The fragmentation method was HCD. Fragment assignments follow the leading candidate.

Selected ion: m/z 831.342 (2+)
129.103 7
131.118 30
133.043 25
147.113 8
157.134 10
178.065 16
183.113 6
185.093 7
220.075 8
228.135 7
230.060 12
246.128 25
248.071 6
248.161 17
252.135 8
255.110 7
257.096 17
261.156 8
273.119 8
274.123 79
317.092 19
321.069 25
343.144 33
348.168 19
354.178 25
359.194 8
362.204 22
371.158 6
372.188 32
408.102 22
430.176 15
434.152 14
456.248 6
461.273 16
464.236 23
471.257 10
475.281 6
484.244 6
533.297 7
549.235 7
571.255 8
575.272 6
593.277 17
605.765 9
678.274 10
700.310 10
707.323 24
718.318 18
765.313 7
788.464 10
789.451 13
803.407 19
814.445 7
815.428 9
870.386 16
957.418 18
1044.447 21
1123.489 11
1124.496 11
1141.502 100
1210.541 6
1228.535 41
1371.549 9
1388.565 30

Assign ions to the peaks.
{"147.113": "y1 +K", "248.161": "y2 +T", "464.236": "y4 +SE", "593.277": "y5 +E", "707.323": "y6 +N", "870.386": "y7 +Y", "957.418": "y8 +S", "1044.447": "y9 +S", "1141.502": "y10 +P", "571.255": "y10(2+)", "1228.535": "y11 +S", "1388.565": "y12 +C(cam)", "274.123": "b2 +IC(cam)", "434.152": "b3 +C(cam)", "129.103": "y1-H2O", "359.194": "y3-H2O", "575.272": "y5-H2O", "1123.489": "y10-H2O", "605.765": "y11-H2O(2+)", "1371.549": "y12-NH3", "246.128": "a2", "185.093": "int(SP)", "220.075": "int(C(cam)S-CO)", "230.060": "int(C(cam)S-H2O)", "248.071": "int(C(cam)S)", "321.069": "int(C(cam)C(cam))", "408.102": "int(C(cam)C(cam)S)", "678.274": "int(PSSYNE)", "133.043": "imm C(cam)", "1124.496": "y10-H2O isotope"}

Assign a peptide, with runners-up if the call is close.
IC(cam)C(cam)SPSSYNESETK
Reliability: very strong, 99%
Also possible: none

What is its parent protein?
Kinesin-1 heavy chain (KIF5B, P33176), residues 300 to 313.

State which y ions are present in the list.
y1, y2, y4, y5, y6, y7, y8, y9, y10, y11 and y12.

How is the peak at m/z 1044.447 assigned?
mz=1044.447; ion=y9; description=the last 9 residues (SSYNESETK), charge 1+

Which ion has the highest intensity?
The ion observed at m/z 1141.502 is y10. It represents the last 10 residues (PSSYNESETK), charge 1+.